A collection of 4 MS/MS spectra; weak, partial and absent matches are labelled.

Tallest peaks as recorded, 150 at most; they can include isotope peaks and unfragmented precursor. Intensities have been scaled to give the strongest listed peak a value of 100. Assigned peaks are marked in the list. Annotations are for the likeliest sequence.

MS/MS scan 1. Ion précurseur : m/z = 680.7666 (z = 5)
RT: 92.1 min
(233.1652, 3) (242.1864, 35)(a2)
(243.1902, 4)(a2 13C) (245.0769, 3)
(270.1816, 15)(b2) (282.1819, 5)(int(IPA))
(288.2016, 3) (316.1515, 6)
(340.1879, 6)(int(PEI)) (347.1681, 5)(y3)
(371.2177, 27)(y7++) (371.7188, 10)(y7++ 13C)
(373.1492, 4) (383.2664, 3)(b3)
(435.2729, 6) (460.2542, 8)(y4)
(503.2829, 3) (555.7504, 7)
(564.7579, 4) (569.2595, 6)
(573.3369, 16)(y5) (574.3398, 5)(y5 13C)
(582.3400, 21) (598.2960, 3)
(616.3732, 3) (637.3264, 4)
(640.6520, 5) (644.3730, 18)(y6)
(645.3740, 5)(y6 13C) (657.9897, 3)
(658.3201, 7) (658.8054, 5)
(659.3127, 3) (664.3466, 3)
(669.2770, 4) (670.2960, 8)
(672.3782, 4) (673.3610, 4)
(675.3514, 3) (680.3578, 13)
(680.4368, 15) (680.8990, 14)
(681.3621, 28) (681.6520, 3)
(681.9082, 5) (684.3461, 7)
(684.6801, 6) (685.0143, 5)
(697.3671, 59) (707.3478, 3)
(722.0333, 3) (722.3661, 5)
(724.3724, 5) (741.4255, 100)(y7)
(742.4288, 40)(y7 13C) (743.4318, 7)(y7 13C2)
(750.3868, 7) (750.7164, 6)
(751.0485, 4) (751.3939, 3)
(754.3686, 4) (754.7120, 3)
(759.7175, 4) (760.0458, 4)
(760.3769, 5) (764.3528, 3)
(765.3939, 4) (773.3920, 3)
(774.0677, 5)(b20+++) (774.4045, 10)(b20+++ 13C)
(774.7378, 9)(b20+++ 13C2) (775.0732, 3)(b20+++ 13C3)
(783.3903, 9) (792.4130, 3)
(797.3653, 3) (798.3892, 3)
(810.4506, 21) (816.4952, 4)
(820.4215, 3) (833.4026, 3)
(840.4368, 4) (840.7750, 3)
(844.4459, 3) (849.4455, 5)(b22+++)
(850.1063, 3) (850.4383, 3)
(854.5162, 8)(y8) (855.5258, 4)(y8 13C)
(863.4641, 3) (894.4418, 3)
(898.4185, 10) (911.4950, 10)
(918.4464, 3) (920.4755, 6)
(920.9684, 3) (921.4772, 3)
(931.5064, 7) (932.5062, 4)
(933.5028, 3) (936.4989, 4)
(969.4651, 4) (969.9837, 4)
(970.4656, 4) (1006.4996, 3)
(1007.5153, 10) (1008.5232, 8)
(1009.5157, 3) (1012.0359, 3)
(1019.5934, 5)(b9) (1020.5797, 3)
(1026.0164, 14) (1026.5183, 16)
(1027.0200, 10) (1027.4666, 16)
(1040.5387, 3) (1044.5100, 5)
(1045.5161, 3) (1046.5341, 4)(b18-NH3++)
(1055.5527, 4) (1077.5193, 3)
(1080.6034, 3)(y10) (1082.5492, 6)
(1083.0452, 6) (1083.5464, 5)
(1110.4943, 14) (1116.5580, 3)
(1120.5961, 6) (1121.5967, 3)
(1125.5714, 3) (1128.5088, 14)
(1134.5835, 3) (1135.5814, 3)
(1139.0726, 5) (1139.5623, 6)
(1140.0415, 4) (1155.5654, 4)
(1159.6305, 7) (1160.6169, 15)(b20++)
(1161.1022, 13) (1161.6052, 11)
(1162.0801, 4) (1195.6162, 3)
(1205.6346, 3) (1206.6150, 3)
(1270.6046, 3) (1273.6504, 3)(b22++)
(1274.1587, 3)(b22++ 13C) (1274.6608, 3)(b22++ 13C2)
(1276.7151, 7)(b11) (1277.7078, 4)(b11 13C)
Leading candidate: [Carbamidomethyl]-VLLSLEHGLWAPNLHFHSPNPEIPALLDGR
Chance of being right: 35%

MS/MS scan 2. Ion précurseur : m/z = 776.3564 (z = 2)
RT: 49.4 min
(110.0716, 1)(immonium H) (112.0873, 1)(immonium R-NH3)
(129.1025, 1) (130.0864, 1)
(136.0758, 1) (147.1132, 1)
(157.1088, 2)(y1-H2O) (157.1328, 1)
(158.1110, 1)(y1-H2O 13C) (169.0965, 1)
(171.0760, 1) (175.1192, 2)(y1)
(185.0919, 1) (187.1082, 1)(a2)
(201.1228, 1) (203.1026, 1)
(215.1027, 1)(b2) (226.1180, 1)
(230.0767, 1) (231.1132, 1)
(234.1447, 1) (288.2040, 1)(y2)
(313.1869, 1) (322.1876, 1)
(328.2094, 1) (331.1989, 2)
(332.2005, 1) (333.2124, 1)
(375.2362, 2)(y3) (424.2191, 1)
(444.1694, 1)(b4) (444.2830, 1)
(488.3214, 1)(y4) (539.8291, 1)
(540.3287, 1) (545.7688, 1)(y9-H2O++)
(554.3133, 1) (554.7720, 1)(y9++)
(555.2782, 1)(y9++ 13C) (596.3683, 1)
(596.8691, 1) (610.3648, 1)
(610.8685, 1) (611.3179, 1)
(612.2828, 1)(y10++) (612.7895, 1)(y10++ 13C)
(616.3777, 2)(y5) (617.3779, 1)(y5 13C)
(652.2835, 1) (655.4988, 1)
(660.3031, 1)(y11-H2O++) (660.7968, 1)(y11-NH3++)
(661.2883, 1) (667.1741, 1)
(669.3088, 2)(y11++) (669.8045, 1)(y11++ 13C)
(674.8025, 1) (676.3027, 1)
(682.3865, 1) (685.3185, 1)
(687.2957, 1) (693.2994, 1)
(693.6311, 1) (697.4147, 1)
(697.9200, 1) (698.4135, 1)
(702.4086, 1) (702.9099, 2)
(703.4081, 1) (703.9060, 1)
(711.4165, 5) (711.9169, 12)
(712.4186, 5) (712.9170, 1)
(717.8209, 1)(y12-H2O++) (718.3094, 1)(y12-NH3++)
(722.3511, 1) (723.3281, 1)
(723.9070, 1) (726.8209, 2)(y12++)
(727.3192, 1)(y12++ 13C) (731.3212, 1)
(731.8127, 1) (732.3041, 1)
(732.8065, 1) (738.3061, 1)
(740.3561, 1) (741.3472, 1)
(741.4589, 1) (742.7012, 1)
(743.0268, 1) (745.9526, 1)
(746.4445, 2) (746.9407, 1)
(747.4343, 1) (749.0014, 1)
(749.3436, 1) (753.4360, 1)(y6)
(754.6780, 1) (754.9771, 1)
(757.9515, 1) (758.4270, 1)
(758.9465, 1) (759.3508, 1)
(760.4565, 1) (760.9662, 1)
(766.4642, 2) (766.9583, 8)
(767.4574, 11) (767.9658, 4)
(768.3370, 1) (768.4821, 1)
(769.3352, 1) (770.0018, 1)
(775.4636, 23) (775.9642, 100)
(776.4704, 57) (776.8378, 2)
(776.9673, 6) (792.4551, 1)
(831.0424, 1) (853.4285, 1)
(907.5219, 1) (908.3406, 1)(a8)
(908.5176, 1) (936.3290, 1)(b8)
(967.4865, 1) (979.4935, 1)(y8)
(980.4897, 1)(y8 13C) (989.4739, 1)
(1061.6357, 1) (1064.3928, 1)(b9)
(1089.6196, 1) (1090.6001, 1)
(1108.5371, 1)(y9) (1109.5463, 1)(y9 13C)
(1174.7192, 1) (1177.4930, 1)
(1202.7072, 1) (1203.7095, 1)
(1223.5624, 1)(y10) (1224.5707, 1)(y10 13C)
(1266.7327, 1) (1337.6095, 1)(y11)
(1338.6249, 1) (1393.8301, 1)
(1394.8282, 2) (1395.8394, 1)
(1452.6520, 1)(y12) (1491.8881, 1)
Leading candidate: VDNDEN[Ammonia-loss]EHQLSLR
Chance of being right: 70%

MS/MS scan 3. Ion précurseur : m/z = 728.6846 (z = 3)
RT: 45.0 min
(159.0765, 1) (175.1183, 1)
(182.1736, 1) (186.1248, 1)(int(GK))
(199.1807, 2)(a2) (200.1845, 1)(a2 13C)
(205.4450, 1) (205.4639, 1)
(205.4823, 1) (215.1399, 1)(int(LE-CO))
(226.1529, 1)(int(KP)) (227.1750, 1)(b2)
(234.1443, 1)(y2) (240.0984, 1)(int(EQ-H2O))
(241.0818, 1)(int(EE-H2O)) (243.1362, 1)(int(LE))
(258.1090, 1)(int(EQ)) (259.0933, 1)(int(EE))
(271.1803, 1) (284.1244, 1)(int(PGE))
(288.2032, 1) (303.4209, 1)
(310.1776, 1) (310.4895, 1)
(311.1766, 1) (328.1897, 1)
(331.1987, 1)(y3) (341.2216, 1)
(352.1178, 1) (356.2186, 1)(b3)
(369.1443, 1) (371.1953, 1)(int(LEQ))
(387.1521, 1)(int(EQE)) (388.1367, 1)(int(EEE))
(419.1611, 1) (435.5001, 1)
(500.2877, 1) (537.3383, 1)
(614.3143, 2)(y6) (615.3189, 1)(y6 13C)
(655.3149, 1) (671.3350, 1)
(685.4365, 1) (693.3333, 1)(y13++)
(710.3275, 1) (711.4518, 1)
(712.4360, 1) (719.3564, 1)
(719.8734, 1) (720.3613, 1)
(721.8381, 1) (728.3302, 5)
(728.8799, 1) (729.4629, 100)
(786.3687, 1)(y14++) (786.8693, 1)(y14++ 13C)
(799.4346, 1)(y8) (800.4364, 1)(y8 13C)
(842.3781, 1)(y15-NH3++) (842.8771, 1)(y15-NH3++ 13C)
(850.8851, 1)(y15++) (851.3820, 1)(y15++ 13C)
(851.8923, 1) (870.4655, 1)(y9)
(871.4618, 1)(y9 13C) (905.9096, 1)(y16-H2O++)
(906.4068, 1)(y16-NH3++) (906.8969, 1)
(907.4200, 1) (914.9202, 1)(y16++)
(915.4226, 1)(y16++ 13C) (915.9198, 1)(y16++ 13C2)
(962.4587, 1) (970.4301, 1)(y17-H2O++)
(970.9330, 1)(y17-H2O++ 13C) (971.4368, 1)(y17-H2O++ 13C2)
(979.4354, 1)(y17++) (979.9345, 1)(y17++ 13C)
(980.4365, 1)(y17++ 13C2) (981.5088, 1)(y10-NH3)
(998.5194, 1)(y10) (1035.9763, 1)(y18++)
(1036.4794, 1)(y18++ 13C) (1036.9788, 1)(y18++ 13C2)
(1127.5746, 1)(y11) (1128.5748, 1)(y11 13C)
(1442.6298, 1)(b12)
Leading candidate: ILEQEE[Carbamidomethyl]EEEQAGKPGEPSK
Chance of being right: 30%
Alternatives: ILEQEEEE[Carbamidomethyl]EQAGKPGEPSK (prob. 20%); ILEQEEE[Carbamidomethyl]EEQAGKPGEPSK (prob. 20%)

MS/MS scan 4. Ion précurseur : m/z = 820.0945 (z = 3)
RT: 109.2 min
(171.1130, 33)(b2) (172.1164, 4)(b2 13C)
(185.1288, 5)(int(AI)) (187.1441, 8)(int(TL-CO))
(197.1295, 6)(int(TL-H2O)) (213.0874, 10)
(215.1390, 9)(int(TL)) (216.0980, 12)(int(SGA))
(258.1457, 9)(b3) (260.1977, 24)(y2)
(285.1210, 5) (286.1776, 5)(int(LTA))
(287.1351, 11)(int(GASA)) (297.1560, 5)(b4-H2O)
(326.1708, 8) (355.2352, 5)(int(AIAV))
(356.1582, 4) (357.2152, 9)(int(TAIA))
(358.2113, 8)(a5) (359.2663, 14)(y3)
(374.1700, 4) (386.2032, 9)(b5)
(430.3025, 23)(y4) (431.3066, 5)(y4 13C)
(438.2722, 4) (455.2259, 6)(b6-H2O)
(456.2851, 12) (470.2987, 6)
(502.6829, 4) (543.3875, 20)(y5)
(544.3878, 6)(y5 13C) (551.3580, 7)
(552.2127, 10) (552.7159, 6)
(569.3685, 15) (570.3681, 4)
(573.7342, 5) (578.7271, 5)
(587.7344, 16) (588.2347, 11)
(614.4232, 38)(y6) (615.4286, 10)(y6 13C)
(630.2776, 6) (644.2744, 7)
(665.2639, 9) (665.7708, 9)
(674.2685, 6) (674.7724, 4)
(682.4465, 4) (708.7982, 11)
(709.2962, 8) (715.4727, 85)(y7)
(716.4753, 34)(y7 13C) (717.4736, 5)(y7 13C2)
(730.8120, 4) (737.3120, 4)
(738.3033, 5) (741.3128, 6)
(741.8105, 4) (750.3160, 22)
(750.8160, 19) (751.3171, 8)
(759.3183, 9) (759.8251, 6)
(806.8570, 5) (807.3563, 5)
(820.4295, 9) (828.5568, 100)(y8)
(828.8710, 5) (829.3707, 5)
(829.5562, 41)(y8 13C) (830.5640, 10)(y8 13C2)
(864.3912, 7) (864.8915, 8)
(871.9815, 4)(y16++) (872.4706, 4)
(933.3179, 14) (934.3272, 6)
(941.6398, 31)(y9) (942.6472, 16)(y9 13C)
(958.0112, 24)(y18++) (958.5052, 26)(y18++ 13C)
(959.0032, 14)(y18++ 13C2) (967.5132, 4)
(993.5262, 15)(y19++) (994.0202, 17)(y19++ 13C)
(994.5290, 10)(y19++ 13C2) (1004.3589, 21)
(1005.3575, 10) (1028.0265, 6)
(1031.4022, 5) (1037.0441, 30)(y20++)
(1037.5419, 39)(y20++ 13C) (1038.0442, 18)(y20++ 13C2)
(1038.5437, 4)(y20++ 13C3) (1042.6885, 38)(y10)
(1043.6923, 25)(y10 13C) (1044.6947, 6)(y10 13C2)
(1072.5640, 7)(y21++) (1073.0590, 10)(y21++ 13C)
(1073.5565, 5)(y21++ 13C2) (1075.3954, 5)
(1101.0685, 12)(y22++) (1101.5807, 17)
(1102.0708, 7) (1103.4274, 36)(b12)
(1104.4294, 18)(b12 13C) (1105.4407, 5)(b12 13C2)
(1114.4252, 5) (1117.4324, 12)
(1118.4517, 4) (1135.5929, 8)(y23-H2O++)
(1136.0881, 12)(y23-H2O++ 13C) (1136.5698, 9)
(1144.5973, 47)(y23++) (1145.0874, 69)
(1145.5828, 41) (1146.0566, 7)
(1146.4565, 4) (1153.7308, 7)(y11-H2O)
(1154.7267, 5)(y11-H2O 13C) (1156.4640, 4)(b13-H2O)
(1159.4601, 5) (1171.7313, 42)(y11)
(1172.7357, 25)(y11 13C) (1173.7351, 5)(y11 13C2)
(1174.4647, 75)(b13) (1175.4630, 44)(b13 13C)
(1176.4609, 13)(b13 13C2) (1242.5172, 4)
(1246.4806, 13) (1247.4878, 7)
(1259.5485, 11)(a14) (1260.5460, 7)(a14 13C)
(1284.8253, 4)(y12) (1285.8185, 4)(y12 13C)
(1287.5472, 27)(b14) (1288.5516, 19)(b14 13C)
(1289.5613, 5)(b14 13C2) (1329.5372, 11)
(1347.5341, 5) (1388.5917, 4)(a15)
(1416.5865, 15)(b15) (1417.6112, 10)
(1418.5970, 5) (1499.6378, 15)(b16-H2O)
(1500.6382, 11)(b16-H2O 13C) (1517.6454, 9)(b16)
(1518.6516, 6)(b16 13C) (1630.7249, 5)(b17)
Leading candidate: AVSGASAGDYSDAIETLLTAIAVIK with a sodium ion in place of a proton (+21.982 Da) (unlocalised)
Chance of being right: 90%

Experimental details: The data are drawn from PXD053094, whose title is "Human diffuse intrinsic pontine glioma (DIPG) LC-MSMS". The sample derives from Homo sapiens. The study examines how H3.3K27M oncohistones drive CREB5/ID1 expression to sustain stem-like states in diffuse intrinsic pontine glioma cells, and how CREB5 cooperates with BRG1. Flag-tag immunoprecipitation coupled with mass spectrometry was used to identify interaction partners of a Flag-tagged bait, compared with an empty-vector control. Experimental condition: material: anti-Flag immunoprecipitate from whole-cell lysate; extract: Flag affinity pull-down, SDS-PAGE gel bands. The protease used was trypsin. Fragmentation was carried out by HCD, with Q Exactive HF as the instrument.